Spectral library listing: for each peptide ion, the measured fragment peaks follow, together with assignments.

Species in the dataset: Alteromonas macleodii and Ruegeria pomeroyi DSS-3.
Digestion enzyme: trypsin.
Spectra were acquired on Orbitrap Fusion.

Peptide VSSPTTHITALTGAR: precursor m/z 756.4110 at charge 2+
| 1297.63 | 11 |
| 1296.63 | 10 |
| 1238.68 | 26 | [y12]
| 1169.58 | 21 |
| 1168.58 | 10 |
| 1152.55 | 10 |
| 1141.63 | 28 | [y11]
| 1041.53 | 39 |
| 1040.56 | 40 |
| 1033.49 | 28 |
| 984.49 | 9 |
| 939.53 | 59 | [y9]
| 913.46 | 68 |
| 912.45 | 42 |
| 802.47 | 78 | [y8]
| 747.90 | 10 | [precursor-NH3 2+]
| 710.35 | 17 | [b7]
| 706.87 | 19 | [y14 2+]
| 689.39 | 100 | [y7]
| 663.37 | 37 | [y13 2+]
| 640.31 | 18 |
| 619.84 | 82 | [y12 2+]
| 610.84 | 9 | [y12-H2O 2+]
| 588.34 | 10 | [y6]
| 470.27 | 27 | [y9 2+]
| 456.73 | 9 |
| 439.22 | 31 |
| 437.21 | 10 | [internal PTTH]
| 411.22 | 10 |
| 404.22 | 9 | [y4]
| 297.12 | 24 |
| 257.12 | 11 |
| 256.13 | 11 | [b3-H2O]
| 239.11 | 22 | [internal TH]
| 215.14 | 10 | [internal IT]
| 213.16 | 9 |
| 187.14 | 10 | [internal IT-CO]
| 185.16 | 30 |
| 175.12 | 40 | [y1]
| 169.10 | 10 | [b2-H2O]
Estimated probability: 0.99

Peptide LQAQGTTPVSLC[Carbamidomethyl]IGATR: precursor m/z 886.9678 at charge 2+
| 1532.80 | 23 | [y15 isotope]
| 1531.80 | 20 | [y15]
| 1461.76 | 5 | [y14 isotope]
| 1460.75 | 5 | [y14]
| 1332.69 | 38 | [y13]
| 1306.66 | 13 |
| 1275.67 | 20 | [y12]
| 1274.66 | 4 |
| 1174.62 | 28 | [y11]
| 1073.57 | 100 | [y10]
| 1060.52 | 10 |
| 877.46 | 24 | [y8]
| 871.51 | 3 |
| 790.42 | 3 | [y7]
| 722.36 | 3 | [y14-NH3 2+]
| 682.36 | 3 | [b7-H2O]
| 677.34 | 16 | [y6]
| 670.32 | 3 |
| 559.72 | 3 |
| 554.29 | 3 |
| 552.25 | 3 |
| 537.29 | 4 | [y10 2+]
| 404.22 | 13 | [y4]
| 379.20 | 4 |
| 330.21 | 3 |
| 328.16 | 3 | [internal QAQ]
| 313.19 | 21 | [b3]
| 279.06 | 5 |
| 276.17 | 3 | [y2]
| 269.12 | 4 |
| 244.16 | 4 |
| 242.15 | 57 | [b2]
| 225.12 | 13 | [b2-NH3]
| 215.14 | 4 |
| 214.16 | 3 | [a2]
| 208.10 | 3 |
| 200.10 | 11 | [internal QA]
| 197.13 | 5 | [internal PV]
| 183.08 | 3 |
| 175.12 | 13 | [y1]
Estimated probability: 0.99

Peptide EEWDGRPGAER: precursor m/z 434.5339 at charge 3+
| 698.37 | 11 |
| 599.30 | 15 |
| 558.30 | 6 |
| 529.27 | 41 | [y5]
| 522.26 | 45 | [y9 2+]
| 513.74 | 6 | [y9-NH3 2+]
| 512.25 | 5 | [y5-NH3]
| 499.30 | 8 |
| 455.21 | 5 |
| 432.22 | 5 | [y4]
| 429.21 | 87 | [y8 2+]
| 371.70 | 100 | [y7 2+]
| 357.25 | 12 |
| 356.14 | 6 |
| 342.83 | 20 |
| 329.16 | 8 | [internal DGR]
| 304.16 | 5 | [y2]
| 288.20 | 6 |
| 285.09 | 6 |
| 265.14 | 12 | [y5 2+]
| 244.17 | 20 |
| 241.08 | 13 | [b2-H2O]
| 240.13 | 7 |
| 231.10 | 14 | [a2]
| 214.13 | 5 | [internal GR]
| 213.09 | 13 |
| 201.12 | 6 |
| 197.10 | 10 |
| 195.08 | 14 |
| 187.09 | 9 |
| 183.15 | 5 |
| 175.12 | 42 | [y1]
| 171.11 | 11 |
| 170.06 | 17 |
| 169.13 | 11 |
| 167.08 | 10 |
| 159.09 | 66 | [immonium W]
| 158.09 | 5 | [y1-NH3]
| 157.13 | 5 |
| 155.08 | 5 | [internal PG]
Estimated probability: 0.99

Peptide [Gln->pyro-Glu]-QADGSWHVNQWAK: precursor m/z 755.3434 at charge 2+
| 1239.63 | 17 |
| 1106.46 | 41 | [b10]
| 989.54 | 100 |
| 978.41 | 18 | [b9]
| 933.48 | 21 |
| 882.45 | 33 | [y7]
| 864.36 | 17 | [b8]
| 765.29 | 33 | [b7]
| 745.39 | 35 | [y6]
| 737.30 | 19 |
| 673.33 | 23 |
| 656.30 | 17 |
| 646.33 | 29 | [y5]
| 610.22 | 15 | [b6-H2O]
| 606.80 | 14 | [y10 2+]
| 602.29 | 23 |
| 503.22 | 37 |
| 495.27 | 21 |
| 487.32 | 16 |
| 441.73 | 16 | [y7 2+]
| 424.14 | 19 | [b5-H2O]
| 404.23 | 21 | [y3]
| 389.18 | 27 |
| 388.26 | 16 |
| 375.17 | 18 |
| 357.21 | 14 |
| 344.16 | 21 |
| 339.20 | 33 |
| 275.14 | 24 |
| 270.18 | 21 |
| 235.11 | 18 |
| 218.15 | 56 | [y2]
| 212.10 | 24 |
| 207.11 | 22 |
| 201.12 | 24 | [y2-NH3]
| 200.14 | 14 | [y2-H2O]
| 175.12 | 23 |
| 159.09 | 82 | [immonium W]
| 157.10 | 33 |
| 155.08 | 17 | [a2]
Estimated probability: 0.99